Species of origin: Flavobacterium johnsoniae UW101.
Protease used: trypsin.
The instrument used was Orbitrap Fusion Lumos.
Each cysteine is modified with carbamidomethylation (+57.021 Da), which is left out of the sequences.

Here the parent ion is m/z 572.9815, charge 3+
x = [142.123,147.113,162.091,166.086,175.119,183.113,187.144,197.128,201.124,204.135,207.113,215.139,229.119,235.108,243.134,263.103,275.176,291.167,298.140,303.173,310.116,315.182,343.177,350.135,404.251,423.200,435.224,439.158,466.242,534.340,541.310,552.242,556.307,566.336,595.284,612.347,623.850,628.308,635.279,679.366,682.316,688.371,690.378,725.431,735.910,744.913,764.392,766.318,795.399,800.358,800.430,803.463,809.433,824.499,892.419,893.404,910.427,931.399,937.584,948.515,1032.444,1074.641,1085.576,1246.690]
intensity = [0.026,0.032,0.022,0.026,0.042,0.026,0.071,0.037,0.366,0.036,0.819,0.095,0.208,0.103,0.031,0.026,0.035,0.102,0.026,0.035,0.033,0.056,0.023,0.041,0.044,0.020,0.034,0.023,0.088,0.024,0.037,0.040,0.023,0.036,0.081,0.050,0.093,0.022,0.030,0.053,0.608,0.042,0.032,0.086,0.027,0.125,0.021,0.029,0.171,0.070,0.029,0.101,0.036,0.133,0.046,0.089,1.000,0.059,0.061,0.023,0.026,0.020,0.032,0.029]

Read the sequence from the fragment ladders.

The precursor at m/z 572.9815, charge 3+, has a neutral mass of 1715.923 Da.

y series read C-terminus first; origin at water plus a proton (19.018):
y1 147.113: +128.095 = K
y2 204.135: +57.022 = G
y3 291.167: +87.032 = S
y4 404.251: +113.084 = L/I
y5 541.310: +137.059 = H
y6 612.347: +71.037 = A
y7 725.431: +113.084 = L/I
y8 824.499: +99.068 = V
y9 937.584: +113.085 = L/I
y10 1074.641: +137.057 = H
y12 1246.690: +172.049 = tentatively D + G, order unknown
Subtract the last y ion from the whole peptide (MH+): 470.24 = an unresolved gap

Result: [470.24 Da][172.049 Da]HLVLAHLSGK, incomplete where a mass is shown. L is written for L/I.

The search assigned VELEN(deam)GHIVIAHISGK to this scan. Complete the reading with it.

Gap 470.24 -> VELE (470.238)
Gap 172.049 -> N(deam)G (172.048)
Whole peptide: calculated 1715.921 Da, measured 1715.923.

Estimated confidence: secure
What each peak is: 201.124 (a2+); 229.119 (b2+); 824.499 (y8+); 744.913 (y14++); 291.167 (y3+); 623.850 (y12++); 725.431 (y7+); 937.584 (y9+); 679.366 (y13-H2O++); 612.347 (y6+); 404.251 (y4+); 688.371 (y13++); 541.310 (y5+); 566.336 (y11++); 809.433 (y15++); 204.135 (y2+); 310.116 (internal N(deam)GH); 147.113 (y1+); 1246.690 (y12+); 800.430 (y15-H2O++); 735.910 (y14-H2O++); 439.158 (internal EN(deam)GH); 1074.641 (y10+); 423.200 (internal N(deam)GHI)